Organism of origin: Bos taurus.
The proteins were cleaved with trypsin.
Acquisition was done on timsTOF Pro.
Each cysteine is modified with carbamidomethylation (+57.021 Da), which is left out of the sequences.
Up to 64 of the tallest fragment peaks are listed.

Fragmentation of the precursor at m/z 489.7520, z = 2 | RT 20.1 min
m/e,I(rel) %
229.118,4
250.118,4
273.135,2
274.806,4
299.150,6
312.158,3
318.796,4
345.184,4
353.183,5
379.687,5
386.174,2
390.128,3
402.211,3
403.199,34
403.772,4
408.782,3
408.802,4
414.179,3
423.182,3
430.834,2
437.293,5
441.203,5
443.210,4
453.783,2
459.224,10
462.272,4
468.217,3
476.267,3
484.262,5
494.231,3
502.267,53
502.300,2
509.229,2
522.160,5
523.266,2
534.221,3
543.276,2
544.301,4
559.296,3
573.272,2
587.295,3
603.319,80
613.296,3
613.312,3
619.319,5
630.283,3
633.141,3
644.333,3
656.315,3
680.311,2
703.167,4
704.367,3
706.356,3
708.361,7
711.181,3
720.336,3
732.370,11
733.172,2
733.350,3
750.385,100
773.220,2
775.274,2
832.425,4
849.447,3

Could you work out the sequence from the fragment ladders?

The neutral mass is 977.489 Da for the 2+ precursor at m/z 489.7520.

From the C-terminus, the y series, with water plus one proton (19.018) as its origin:
y? 403.199: +384.181 = an unread stretch
y? 502.267: +99.068 = V
y? 603.319: +101.052 = T
y? 750.385: +147.066 = F
y? 849.447: +99.062 = V
MH+ exceeds the last y ion by 129.05, corresponding to E

These singly charged ions give only part of the sequence: EVFTV(384.181 Da).

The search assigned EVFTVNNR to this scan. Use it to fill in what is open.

- NNR: calculated 384.187, observed 384.181
Total: 977.493 Da calculated, 977.489 Da from the precursor.

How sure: 99%
Peak labels:
403.20  y3 +NNR
502.27  y4 +V
603.32  y5 +T
750.39  y6 +F
849.45  y7 +V
229.12  b2 +EV
386.17  y3-17
484.26  y4-18
732.37  y6-18
733.35  y6-17
832.43  y7-17
459.22  b4-18